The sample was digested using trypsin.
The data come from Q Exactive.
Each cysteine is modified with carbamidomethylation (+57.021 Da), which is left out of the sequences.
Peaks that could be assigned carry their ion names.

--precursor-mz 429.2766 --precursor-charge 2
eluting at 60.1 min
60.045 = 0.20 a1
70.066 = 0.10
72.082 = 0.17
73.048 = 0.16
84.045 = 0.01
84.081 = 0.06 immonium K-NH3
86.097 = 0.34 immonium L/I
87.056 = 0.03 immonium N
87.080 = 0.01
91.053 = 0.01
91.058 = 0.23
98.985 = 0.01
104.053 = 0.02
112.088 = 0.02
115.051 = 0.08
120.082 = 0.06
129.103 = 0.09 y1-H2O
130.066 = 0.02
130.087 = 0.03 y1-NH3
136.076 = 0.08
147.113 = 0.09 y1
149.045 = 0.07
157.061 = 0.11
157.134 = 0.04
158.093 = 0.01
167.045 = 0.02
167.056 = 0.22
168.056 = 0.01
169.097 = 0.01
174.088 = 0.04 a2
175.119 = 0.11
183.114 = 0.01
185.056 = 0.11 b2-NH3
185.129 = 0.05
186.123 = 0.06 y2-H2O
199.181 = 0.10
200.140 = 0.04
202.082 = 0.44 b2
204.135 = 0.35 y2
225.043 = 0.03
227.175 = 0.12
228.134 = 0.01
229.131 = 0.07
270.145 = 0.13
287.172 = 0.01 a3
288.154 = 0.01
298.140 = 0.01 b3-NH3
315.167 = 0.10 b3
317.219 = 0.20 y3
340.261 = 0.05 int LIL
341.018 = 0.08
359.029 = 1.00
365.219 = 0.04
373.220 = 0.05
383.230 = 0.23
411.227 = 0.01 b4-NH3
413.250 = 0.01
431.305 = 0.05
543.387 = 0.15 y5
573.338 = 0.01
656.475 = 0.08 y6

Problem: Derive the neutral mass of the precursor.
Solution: Applying (m/z − 1.00728) × 2 yields 856.539 Da.

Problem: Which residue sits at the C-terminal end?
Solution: K (lysine).

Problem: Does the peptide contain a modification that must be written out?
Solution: No.

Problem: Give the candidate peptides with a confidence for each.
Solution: SNLILLGK (99%)